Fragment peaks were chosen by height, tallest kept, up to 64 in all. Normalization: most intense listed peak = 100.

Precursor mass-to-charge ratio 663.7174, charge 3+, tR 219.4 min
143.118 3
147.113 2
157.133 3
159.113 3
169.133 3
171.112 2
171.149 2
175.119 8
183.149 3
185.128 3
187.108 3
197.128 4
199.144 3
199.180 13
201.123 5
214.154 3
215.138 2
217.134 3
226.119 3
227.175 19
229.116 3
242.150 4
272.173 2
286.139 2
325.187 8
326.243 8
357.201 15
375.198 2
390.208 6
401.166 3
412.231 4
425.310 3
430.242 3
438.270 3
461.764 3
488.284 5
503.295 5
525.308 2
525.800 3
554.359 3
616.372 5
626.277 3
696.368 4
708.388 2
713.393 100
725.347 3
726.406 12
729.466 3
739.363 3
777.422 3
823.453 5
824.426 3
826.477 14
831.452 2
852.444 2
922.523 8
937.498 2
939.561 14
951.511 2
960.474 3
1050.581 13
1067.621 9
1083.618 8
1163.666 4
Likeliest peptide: LLVVEGDPVQLLPQLAER
Chance of being right: 0.99
Theoretical neutral mass: 1988.1306 Da
Bonds covered: 13 of 17
Fragment annotation: 157.133 [int. LA-CO], 169.133 [int. PV-CO], 171.149 [int. VV-CO], 175.119 [y1], 185.128 [int. LA], 197.128 [int. PV], 199.144 [int. VV], 199.180 [a2], 201.123 [int. VE-CO], 214.154 [int. QL-CO], 226.119 [int. PQ], 227.175 [b2], 229.116 [int. VE], 242.150 [int. QL], 286.139 [int. VEG], 325.187 [int. PVQ], 326.243 [b3], 357.201 [y6²⁺], 375.198 [y3], 401.166 [int. VEGD], 425.310 [b4], 438.270 [int. PVQL], 488.284 [y4], 525.308 [y9-H2O²⁺], 525.800 [y9-NH3²⁺], 554.359 [b5], 696.368 [y6-NH3], 708.388 [b7-H2O], 713.393 [y6], 726.406 [b7], 823.453 [b8], 826.477 [y7], 922.523 [b9], 939.561 [y8], 1050.581 [b10], 1067.621 [y9], 1163.666 [b11]

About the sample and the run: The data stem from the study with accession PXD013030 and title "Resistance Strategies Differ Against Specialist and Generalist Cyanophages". Recorded for this sample: organism: Synechococcus; treatment: cyanophage infection. The sample was digested using trypsin. Run on Q Exactive, fragmented with HCD.